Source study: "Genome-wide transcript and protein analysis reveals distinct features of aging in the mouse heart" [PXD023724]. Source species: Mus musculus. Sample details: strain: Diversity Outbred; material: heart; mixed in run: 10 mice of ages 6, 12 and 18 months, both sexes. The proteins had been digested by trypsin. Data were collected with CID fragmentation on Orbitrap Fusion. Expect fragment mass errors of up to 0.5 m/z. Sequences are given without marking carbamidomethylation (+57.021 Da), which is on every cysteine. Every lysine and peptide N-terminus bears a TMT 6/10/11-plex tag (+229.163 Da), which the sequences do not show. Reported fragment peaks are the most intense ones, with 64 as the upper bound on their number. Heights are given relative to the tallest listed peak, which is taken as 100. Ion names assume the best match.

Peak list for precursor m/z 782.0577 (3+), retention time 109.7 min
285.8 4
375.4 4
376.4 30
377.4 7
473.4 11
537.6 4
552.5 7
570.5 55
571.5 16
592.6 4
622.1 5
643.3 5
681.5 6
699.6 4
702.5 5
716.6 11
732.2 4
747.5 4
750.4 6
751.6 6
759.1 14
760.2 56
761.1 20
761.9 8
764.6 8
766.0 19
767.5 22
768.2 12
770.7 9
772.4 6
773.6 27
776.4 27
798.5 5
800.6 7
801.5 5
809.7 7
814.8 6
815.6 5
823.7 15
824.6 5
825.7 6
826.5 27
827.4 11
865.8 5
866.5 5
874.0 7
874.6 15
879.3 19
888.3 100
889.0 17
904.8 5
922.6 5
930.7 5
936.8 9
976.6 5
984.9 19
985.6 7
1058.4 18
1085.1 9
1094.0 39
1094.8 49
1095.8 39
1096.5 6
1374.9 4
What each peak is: none
Top candidate: none found
Observed mass: 2343.151 Da